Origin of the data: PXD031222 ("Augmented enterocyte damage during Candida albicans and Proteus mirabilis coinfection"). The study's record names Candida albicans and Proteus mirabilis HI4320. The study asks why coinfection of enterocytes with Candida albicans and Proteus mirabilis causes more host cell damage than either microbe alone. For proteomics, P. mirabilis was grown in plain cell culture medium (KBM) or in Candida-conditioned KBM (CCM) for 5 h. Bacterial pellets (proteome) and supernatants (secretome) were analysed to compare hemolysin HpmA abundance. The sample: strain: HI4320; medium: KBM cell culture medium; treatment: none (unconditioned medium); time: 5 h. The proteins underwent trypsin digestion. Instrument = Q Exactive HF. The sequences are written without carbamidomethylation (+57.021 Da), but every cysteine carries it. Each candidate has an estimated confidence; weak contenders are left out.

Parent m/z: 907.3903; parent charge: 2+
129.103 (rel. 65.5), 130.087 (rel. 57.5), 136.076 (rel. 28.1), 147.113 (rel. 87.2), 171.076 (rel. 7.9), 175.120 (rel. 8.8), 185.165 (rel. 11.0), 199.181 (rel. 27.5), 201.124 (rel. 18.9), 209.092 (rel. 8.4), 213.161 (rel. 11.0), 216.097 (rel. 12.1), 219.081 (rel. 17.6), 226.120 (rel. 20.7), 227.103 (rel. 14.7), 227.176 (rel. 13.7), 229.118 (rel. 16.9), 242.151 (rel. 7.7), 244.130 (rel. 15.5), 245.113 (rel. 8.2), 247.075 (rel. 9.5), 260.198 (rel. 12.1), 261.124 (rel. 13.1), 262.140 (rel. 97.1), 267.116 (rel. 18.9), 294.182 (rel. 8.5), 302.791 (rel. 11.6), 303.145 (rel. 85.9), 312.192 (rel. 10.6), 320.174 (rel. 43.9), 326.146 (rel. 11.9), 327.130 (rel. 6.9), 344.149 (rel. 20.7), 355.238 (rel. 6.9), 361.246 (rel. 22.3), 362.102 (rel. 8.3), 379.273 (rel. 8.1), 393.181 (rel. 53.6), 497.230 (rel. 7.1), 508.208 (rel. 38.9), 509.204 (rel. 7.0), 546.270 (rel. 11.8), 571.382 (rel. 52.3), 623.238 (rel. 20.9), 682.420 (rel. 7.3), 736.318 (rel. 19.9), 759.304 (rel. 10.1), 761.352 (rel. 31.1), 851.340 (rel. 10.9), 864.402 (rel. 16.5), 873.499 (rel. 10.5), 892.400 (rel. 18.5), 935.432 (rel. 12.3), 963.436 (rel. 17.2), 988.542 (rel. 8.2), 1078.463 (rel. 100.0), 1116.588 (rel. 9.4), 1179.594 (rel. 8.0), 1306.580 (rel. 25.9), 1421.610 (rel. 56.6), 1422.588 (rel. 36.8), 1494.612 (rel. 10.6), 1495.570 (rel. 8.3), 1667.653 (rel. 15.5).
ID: YRPETNMADLDDMDK 99%
Calculated monoisotopic mass: 1812.7658 Da; Bonds covered: 11 of 14; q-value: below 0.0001; Source protein: Lysine--tRNA ligase (lysS, B4F0M6); Protein's organism: Proteus mirabilis; Neutral mass: 1812.766 Da; Stretches of unproven order: Y1-R2, P3-E4, T5-N6
Identified fragments:
  129.103 y1-H2O
  130.087 y1-NH3
  136.076 imm(Y)
  147.113 y1
  201.124 int(DL-CO)
  209.092 int(PE-H2O)
  216.097 int(TN)
  219.081 int(DM-CO)
  227.103 int(PE)
  229.118 int(DL)
  244.130 y2-H2O
  245.113 y2-NH3
  247.075 int(DM)
  262.140 y2
  303.145 b2-NH3
  320.174 b2
  344.149 int(DLD)
  362.102 int(DDM)
  393.181 y3
  508.208 y4
  546.270 b4
  623.238 y5
  736.318 y6
  761.352 b6
  851.340 y7
  864.402 a7
  892.400 b7
  963.436 b8
  1078.463 b9
  1306.580 b11
  1421.610 b12
  1494.612 y13